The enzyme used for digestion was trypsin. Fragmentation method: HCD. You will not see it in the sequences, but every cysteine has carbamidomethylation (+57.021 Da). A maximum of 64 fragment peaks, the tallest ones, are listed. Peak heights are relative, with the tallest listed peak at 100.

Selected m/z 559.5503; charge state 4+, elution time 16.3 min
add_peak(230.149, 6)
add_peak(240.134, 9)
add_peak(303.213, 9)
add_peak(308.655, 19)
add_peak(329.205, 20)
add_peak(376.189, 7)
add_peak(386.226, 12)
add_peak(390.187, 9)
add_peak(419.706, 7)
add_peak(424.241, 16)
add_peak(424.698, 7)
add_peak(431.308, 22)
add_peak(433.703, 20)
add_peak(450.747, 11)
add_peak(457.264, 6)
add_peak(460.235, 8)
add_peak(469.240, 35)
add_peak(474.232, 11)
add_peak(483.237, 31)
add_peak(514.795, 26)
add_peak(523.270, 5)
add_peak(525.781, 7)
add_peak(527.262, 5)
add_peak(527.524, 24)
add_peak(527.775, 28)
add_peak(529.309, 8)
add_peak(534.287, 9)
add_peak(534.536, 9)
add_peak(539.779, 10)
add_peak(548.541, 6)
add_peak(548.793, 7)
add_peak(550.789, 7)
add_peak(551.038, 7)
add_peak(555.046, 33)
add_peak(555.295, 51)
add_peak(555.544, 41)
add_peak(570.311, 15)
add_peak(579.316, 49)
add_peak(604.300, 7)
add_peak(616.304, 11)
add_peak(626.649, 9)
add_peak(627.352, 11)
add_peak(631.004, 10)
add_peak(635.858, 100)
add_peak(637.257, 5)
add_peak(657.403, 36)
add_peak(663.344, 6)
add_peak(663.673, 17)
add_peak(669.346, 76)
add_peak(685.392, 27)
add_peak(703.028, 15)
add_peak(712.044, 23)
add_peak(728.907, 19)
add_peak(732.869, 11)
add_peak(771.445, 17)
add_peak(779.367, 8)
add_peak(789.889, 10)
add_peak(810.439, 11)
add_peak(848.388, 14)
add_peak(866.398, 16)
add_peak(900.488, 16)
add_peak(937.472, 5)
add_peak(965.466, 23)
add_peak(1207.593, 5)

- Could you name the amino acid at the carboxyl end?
  Lysine, i.e. K.

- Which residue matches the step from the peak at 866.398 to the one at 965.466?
  gap=99.068; residue=valine (V); residue mass=99.068

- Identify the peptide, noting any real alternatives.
  TKDRDYSVLEKENPEKRK - 99%

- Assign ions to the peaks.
  635.858 (y10^2); 669.346 (y16^3); 555.295 (p-NH3^4); 579.316 (y9^2); 555.544 (p-NH3^4 M+1); 657.403 (y5); 469.240 (internal KENP); 555.046 (p-H2O^4); 483.237 (b8^2); 685.392 (y11^2); 514.795 (y8^2); 712.044 (y17^3); 965.466 (b8); 431.308 (y3); 329.205 (y5^2); 433.703 (b7^2); 308.655 (b5^2); 728.907 (y12^2); 771.445 (y6); 900.488 (y7); 866.398 (b7); 424.241 (y10^3); 570.311 (y9-H2O^2); 848.388 (b7-H2O); 386.226 (y6^2); 732.869 (b12^2); 810.439 (y13^2); 474.232 (b8-H2O^2); 450.747 (y7^2); 616.304 (b5); 539.779 (b9^2); 631.004 (y15^3); 789.889 (b13^2); 390.187 (b6^2); 534.536 (y17^4 M+1); 303.213 (y2); 534.287 (y17^4); 779.367 (b6); 604.300 (b10^2); 424.698 (b7-H2O^2); 230.149 (b2); 457.264 (y11^3); 1207.593 (b10); 937.472 (a8)